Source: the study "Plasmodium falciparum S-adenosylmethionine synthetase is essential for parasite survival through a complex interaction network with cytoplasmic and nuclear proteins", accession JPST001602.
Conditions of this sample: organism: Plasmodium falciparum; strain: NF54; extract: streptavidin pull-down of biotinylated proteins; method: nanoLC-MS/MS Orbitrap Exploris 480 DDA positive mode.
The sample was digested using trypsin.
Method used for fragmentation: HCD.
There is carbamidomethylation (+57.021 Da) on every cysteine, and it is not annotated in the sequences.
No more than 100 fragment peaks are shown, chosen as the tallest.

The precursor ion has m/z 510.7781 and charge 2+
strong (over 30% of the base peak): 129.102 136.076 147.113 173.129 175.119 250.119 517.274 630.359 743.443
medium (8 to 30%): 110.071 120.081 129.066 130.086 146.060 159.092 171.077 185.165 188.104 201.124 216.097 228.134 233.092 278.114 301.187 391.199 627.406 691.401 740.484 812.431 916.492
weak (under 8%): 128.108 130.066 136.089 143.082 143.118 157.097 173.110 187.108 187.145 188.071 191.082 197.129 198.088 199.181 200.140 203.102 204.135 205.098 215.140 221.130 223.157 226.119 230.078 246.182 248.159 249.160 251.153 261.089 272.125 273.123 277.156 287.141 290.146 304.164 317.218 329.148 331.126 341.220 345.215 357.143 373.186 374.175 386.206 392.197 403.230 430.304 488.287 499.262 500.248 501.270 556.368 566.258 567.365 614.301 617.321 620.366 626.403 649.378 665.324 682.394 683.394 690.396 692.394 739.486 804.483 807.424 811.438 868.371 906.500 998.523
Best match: NYLLNIDR [confident, 99%]
Modifications: none; Calculated mass: 1019.5400 Da; Explained intensity: 44%; Cleavages seen: 7 of 7; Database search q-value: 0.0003; Stretches of unproven order: none
Matched peaks: 175.12 y1, 290.15 y2, 403.23 y3, 517.27 y4, 630.36 y5, 743.44 y6, 906.50 y7, 278.11 b2, 391.20 b3, 273.12 y2-NH3, 386.21 y3-NH3, 499.26 y4-H2O, 500.25 y4-NH3, 261.09 b2-NH3, 373.19 b3-H2O, 374.18 b3-NH3, 250.12 a2, 200.14 int. LN-CO, 228.13 int. LN, 249.16 int. YL-CO, 277.16 int. YL, 341.22 int. LLN, 136.08 immonium Y
Probable second peptide in the scan: SLTNDWEDHLAVK, charge 3, m/z 509.92; its peaks: 147.11 y1, 201.12 b2, 246.18 y2, 317.22 y3, 430.30 y4, 567.37 y5, 682.39 y6, 811.44 y7